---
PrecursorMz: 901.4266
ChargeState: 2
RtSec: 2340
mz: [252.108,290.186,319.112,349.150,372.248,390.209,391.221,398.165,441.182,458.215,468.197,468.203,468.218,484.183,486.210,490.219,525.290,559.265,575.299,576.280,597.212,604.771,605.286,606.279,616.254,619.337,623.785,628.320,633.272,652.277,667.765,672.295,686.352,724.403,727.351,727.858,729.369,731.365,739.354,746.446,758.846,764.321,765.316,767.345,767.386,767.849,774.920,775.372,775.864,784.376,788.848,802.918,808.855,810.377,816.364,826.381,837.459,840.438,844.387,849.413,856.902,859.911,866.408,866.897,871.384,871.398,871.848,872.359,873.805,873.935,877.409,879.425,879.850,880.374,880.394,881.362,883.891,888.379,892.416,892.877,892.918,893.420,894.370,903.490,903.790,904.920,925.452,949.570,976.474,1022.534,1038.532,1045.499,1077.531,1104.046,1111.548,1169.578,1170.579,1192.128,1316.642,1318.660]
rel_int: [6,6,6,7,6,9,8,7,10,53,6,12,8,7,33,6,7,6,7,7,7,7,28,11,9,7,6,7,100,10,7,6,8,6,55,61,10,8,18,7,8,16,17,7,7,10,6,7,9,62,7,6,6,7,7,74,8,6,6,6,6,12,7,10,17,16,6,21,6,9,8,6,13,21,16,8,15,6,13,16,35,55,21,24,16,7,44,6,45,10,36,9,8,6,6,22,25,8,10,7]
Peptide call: AYNHFMLVSYWSQR [99%]
Mass error: -1.1 ppm
Share of listed intensity explained: 58%
Bond coverage: 10 of 13
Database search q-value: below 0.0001
Annotation: 390.21 = y3; 576.28 = y4; 739.35 = y5; 826.38 = y6; 925.45 = y7; 1038.53 = y8; 1169.58 = y9; 1316.64 = y10; 727.35 = y11^2+; 784.38 = y12^2+; 349.15 = b3; 486.21 = b4; 633.27 = b5; 764.32 = b6; 877.41 = b7; 976.47 = b8; 559.27 = y4-NH3; 775.37 = y12-H2O^2+; 775.86 = y12-NH3^2+; 856.90 = y13-H2O^2+; 468.20 = b4-H2O; 616.25 = b5-NH3; 1045.50 = b9-H2O; 604.77 = b10-H2O^2+; 458.22 = a4; 605.29 = a5; 892.42 = precursor-H2O^2+; 892.92 = precursor-NH3^2+; 252.11 = internal NH; 727.86 = y11^2+ isotope; 893.42 = precursor-NH3^2+ isotope; 1170.58 = y9 isotope

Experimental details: In terms of species, the sample is from Flavobacterium sp. F52. Cultures harvested at mid-late growth, lysed by boiling in LDS buffer, single SDS-PAGE gel band excised, reduced/alkylated, trypsin digested; nanoLC-ESI-MS/MS on Orbitrap Fusion, 60 min gradient, 25 cm column; MaxQuant LFQ. Proteolysis: trypsin. Which instrument? Orbitrap Fusion.